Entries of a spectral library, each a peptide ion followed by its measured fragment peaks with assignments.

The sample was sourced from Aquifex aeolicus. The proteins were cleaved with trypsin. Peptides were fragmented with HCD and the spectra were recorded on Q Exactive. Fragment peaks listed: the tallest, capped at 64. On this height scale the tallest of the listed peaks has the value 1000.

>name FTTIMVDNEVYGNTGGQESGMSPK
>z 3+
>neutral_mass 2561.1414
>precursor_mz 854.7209
Product m/z	Relative intensity	ion
176.107	170
187.144	143	internal-TI-CO
201.123	151	internal-EV-CO
215.138	140	internal-TI
216.098	112	internal-NT
221.127	211	a2+
229.118	95	internal-EV
230.077	98	internal-DN
231.113	233	b2-H2O+
244.093	99	internal-NE
244.165	494	y2+
249.123	127	b2+
249.158	82
272.172	171
273.121	96	internal-GNT
314.151	180
331.197	388	y3+
332.161	596	b3-H2O+
335.135	97	internal-YGN
350.173	115	b3+
357.177	106
359.120	259	internal-DNE
435.260	88	a4+
436.183	79	internal-YGNT
445.243	244	b4-H2O+
448.184	85
458.189	255	internal-VDNE
463.256	99	b4+
519.258	182	y5+
576.285	81	b5-H2O+
589.224	165
594.297	88	b5+
606.289	400	y6+
675.359	89	b6-H2O+
688.299	97
693.358	90	b6+
698.300	101	y14-NH3++
701.430	87
735.334	285	y7+
795.361	110
797.959	85
863.396	132	y8+
908.438	123
920.413	362	y9+
944.507	89
977.434	1000	y10+
1001.539	236
1033.460	103	b9-H2O+
1034.461	117	b9-NH3+
1051.471	206	b9+
1052.490	99
1078.490	326	y11+
1122.569	96
1148.608	261
1150.563	86	b10+
1175.511	85	y12-NH3+
1192.533	156	y12+
1231.538	163	y13-H2O+
1232.535	201	y13-NH3+
1249.544	437	y13+
1261.686	153
1394.613	194	y14-H2O+
1395.591	271	y14-NH3+
1412.612	420	y14+
END
Confidence: 99%